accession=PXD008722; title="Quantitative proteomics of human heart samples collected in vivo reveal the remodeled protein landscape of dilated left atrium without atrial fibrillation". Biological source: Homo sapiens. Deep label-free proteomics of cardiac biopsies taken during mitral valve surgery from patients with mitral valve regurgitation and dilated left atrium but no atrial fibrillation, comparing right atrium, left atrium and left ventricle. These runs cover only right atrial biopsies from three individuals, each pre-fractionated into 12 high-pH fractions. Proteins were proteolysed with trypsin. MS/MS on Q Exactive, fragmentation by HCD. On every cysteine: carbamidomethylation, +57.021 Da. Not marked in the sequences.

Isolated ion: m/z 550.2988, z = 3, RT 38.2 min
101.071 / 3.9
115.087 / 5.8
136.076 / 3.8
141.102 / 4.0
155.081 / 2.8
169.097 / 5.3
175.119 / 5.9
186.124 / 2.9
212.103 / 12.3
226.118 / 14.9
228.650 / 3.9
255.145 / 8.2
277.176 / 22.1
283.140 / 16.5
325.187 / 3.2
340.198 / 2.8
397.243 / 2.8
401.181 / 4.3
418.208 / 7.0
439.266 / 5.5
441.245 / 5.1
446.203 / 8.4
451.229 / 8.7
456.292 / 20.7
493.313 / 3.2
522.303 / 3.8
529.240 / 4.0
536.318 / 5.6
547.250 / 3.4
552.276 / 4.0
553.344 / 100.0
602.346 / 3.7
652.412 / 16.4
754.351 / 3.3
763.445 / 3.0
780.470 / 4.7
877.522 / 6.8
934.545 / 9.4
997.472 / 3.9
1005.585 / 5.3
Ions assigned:
175.12,y1+
456.29,y4+
228.65,y4++
553.34,y5+
277.18,y5++
652.41,y6+
780.47,y7+
877.52,y8+
439.27,y8++
934.55,y9+
1005.59,y10+
602.35,y12++
212.10,b3+
283.14,b4+
446.20,b5+
547.25,b6+
997.47,b11+
536.32,y5-NH3+
763.45,y7-NH3+
529.24,b6-H2O+
754.35,b9-H2O+
255.15,a4+
418.21,a5+
141.10,int(PA-CO)
155.08,int(GP)
169.10,int(PA)
226.12,int(PQ)
325.19,int(PQV)
451.23,int(PAGPQ)
101.07,immonium Q
136.08,immonium Y
Hits:
#1 GGPAYTPAGPQVPPLAR, probability 99%
Chemical formula: C75H117N21O21; Monoisotopic mass: 1647.8733 Da; Precursor mass error: +0.8 ppm; Cleavages seen: 12 of 16; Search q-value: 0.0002; Protein: LIM domain-binding protein 3 (LDB3, O75112); Location: 517-533; Organism: Homo sapiens; Observed mass: 1647.875 Da; Order taken from the database: G1-P3, P14-A16